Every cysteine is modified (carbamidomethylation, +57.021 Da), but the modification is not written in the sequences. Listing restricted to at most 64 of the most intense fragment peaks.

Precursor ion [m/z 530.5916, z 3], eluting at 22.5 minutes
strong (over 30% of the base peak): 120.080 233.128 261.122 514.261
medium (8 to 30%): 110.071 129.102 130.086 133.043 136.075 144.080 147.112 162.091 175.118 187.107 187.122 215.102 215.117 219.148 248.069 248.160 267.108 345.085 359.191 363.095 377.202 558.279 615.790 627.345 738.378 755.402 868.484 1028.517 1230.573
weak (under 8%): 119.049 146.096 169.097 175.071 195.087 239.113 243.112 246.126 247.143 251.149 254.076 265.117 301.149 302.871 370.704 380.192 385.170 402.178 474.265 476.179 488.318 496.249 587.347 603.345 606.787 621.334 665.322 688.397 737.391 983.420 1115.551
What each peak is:
147.112	y1 +K
248.160	y2 +T
377.202	y3 +E
514.261	y4 +H
627.345	y5 +L
755.402	y6 +Q
868.484	y7 +L
1028.517	y8 +C
1115.551	y9 +S
558.279	y9^2
1230.573	y10 +D
615.790	y10^2
665.322	y11^2 +V
261.122	b2 +[Acetyl]-AF
129.102	y1-18
130.086	y1-17
359.191	y3-18
496.249	y4-18
737.391	y6-18
738.378	y6-17
606.787	y10-18^2
243.112	b2-18
233.128	a2
187.107	internal VD-28
215.102	internal VD
219.148	internal FV-28
239.113	internal HE-28
247.143	internal FV
248.069	internal SC
251.149	internal LH
267.108	internal HE
345.085	internal DSC-18
363.095	internal DSC
380.192	internal LHE
402.178	internal CLQ
476.179	internal DSCL
110.071	imm(H)
120.080	imm(F)
133.043	imm(C(cam))
Putative peptide: [Acetyl]-AFVDSCLQLHETK (confidence 75%)

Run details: Biological source: Mus musculus. The sample: genotype: wild type; treatment: anti-MCCA antibody pull-down. Proteolysis: trypsin. Instrument used: Q Exactive. Fragmentation used: HCD.